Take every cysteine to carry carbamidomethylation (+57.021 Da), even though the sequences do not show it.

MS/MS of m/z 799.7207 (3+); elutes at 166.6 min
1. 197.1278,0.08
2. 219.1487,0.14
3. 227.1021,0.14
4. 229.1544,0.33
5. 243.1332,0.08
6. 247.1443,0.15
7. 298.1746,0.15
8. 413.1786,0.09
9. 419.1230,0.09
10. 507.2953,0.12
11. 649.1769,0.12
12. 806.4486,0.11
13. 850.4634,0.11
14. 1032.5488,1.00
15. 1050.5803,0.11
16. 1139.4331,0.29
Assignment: VFIMDDCEEIIPEWLNFVK
Confidence: highly likely, 90%
Not ruled out: none
PTMs: only the fixed ones
Precursor error: -1.2 ppm
Intensity explained: 84%
Cleavages seen: 6 of 18
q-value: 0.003
Residues the ladder does not order: V1-F2, I3-E9, P12-E13, W14-L15, F17-K19
Assigned peaks: y3^2 197.1278 | a2 219.1487 | int(PE) 227.1021 | y2-NH3 229.1544 | int(EI) 243.1332 | b2 247.1443 | int(PEW) 413.1786 | int(CEE) 419.1230 | y4 507.2953 | y6 806.4486 | y8 1032.5488 | b9 1139.4331

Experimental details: Digestion enzyme: trypsin. For these measurements the instrument was Q Exactive Plus.